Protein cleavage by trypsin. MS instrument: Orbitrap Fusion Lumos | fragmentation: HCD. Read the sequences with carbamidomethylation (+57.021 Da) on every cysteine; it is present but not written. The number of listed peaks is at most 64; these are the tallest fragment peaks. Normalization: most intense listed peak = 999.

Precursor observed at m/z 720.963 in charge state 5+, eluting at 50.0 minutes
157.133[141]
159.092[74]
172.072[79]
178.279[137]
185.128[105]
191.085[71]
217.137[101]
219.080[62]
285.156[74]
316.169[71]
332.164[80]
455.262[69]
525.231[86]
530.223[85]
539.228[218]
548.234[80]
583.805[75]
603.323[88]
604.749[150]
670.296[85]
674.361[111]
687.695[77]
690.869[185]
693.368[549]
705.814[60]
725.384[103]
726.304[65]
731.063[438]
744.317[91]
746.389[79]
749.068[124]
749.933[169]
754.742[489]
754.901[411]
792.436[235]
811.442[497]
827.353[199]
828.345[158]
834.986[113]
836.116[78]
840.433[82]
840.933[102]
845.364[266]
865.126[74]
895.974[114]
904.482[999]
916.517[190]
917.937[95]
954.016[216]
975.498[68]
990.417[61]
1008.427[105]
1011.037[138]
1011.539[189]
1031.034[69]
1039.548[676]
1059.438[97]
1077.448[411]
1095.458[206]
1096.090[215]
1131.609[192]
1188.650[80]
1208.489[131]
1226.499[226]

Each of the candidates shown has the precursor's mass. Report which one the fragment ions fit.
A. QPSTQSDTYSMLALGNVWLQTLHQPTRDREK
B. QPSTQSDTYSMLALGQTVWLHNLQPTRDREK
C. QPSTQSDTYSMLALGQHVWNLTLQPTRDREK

QPSTQSDTYSMLALGNVWLQTLHQPTRDREK (A).

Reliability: 90%
Alternatives: PQSTQSDTYSMLALGNVWLQTLHQPTRDREK, probability 5%
Matched peaks, taking the likeliest candidate:
ion	m/z
y14++	904.482
y17++	1039.548
y17+++	693.368
y13++	811.442
y19+++	754.742
y18+++	731.063
y12++	754.901
b10-H2O	1077.448
b8	845.364
y20+++	792.436
b11	1226.499
y15++	954.016
y18++	1096.090
b10	1095.458
b8-H2O	827.353
y19++	1131.609
y8-H2O	1011.539
y11++	690.869
b8-NH3	828.345
int(LA-CO)	157.133
y16++	1011.037
b11-H2O	1208.489
y14-NH3++	895.974
y16+++	674.361
int(LA)	185.128
b9	1008.427
b7	744.317
y14+++	603.323
b5-NH3	525.231
int(SML)	332.164
int(GN)	172.072
y12-NH3++	746.389
y21+++	836.116
y9++	583.805
a3	285.156
Imm-W	159.092
y22+++	865.126
int(SM-CO)	191.085
int(MLA)	316.169
y17-NH3++	1031.034
b7-H2O	726.304
int(SM)	219.080
b9-H2O	990.417